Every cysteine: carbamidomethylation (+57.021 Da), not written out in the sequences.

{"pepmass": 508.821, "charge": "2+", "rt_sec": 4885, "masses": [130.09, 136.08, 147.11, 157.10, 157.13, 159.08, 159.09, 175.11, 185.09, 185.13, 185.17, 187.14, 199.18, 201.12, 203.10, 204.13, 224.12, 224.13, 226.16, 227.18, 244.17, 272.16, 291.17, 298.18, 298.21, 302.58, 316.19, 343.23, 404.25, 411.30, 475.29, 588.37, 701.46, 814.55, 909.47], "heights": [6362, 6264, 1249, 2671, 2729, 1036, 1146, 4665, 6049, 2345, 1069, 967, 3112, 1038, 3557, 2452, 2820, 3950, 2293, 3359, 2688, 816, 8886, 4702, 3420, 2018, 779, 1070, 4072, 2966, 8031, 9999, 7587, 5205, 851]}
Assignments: y(1) (147.11); y(2) (204.13); y(3) (291.17); y(4) (404.25); y(5) (475.29); y(6) (588.37); y(7) (701.46); y(8) (814.55); b(2) (203.10); b(3) (316.19); y(1)-NH3 (130.09); b(2)-H2O (185.09); b(3)-H2O (298.18); a(2) (175.11); internal LA-CO (157.13); internal LA (185.13); internal LL-CO (199.18); internal LS (201.12); internal LL (227.18); internal ALS (272.16); internal LLA (298.21); internal LLLA (411.30)
Interpretation: TTLLLALSGK
Assignment confidence: confident
PTMs: none | Elemental formula: C46H85N11O14 | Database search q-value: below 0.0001 | Neutral mass: 1015.627 Da | Order not shown by the fragments: none

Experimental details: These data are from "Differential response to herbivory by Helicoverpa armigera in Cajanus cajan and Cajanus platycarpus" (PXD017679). Sample: Cajanus cajan. Recorded for this sample: material: leaf. The peptides come from proteins digested with trypsin. Data acquired on Q Exactive HF.